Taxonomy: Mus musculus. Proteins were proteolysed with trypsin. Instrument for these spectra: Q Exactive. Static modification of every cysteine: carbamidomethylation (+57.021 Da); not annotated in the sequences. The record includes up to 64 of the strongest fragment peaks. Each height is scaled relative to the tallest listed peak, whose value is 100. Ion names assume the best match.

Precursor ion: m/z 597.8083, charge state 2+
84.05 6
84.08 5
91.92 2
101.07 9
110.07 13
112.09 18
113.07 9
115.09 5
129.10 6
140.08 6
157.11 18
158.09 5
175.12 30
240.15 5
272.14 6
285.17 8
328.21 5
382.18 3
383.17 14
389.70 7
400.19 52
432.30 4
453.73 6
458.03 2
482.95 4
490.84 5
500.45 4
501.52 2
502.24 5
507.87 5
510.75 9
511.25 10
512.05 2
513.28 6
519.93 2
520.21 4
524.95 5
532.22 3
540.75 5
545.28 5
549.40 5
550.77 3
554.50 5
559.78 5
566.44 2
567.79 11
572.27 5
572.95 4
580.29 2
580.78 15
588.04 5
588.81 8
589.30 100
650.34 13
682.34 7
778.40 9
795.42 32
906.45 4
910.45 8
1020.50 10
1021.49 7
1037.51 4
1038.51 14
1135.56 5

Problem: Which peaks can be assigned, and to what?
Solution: parent-NH3 2+ at 589.30; b3 at 400.19; y6 at 795.42; y1 at 175.12; immonium R-NH3 at 112.09; y1-H2O at 157.11; b3-NH3 at 383.17; y8 at 1038.51; b5 at 650.34; immonium H at 110.07; b8 at 1020.50; y8-NH3 2+ at 511.25; immonium Q at 101.07; b8 2+ at 510.75; b6 at 778.40; b2 at 285.17; parent-H2O 2+ at 588.81; y7 at 910.45; y8-NH3 at 1021.49; b6 2+ at 389.70; y5 at 682.34; y2-NH3 at 272.14; b7 2+ at 453.73; b4 at 513.28; immonium Q-NH3 at 84.05; y4 at 545.28; b8-NH3 2+ at 502.24; y1-NH3 at 158.09; b7 at 906.45; b3-H2O at 382.18

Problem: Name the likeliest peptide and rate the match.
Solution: RQDLHQQNR (high, 99%)

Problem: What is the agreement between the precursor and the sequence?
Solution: The theoretical m/z is 597.8080, which gives an error of +0.6 ppm.

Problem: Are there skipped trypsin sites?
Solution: The missed-cleavage count is 1, with no cut after R1.

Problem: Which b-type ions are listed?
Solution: b2, b3, b4, b5, b6, b7 and b8.